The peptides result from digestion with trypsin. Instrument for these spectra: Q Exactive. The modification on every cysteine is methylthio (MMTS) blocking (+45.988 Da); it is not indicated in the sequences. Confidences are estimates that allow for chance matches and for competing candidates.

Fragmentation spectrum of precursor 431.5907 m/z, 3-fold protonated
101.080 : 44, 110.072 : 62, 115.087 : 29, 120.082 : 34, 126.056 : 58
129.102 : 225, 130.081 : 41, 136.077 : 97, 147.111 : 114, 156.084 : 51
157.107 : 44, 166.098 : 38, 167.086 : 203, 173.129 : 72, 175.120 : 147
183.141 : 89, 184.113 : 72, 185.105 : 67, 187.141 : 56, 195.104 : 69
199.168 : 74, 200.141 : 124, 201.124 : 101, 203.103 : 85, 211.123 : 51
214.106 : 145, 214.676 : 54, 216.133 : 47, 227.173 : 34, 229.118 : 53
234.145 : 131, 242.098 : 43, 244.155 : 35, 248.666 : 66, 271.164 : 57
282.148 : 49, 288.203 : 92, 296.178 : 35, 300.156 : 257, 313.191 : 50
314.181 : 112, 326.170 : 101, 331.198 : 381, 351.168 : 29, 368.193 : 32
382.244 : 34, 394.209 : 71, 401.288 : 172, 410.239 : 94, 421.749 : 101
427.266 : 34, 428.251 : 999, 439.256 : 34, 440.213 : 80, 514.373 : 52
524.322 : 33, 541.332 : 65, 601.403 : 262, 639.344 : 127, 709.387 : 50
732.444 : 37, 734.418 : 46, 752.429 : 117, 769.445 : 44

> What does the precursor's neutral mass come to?
It is 1291.750 Da, since (m/z − 1.00728) × 3 gives that value.

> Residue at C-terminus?
The residue is lysine (K).

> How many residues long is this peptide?
Length: 12 residues.

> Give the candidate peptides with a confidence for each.
AKNPLDLLPPSK, 99%

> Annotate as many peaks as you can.
* 428.25 = y(4)
* 331.20 = y(3)
* 129.10 = y(1)-H2O
* 234.15 = y(2)
* 639.34 = b(6)
* 200.14 = b(2)
* 752.43 = b(7)
* 147.11 = y(1)
* 314.18 = b(3)
* 326.17 = int. PLD
* 201.12 = int. LD-CO
* 410.24 = y(4)-H2O
* 440.21 = int. NPLD
* 394.21 = b(4)-NH3
* 541.33 = y(5)
* 229.12 = int. LD
* 313.19 = y(3)-H2O
* 216.13 = y(2)-H2O
* 734.42 = b(7)-H2O
* 769.45 = y(7)
* 439.26 = int. PLDL
* 227.17 = int. LL
* 524.32 = b(5)

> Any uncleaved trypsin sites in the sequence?
Yes, 1: after K2.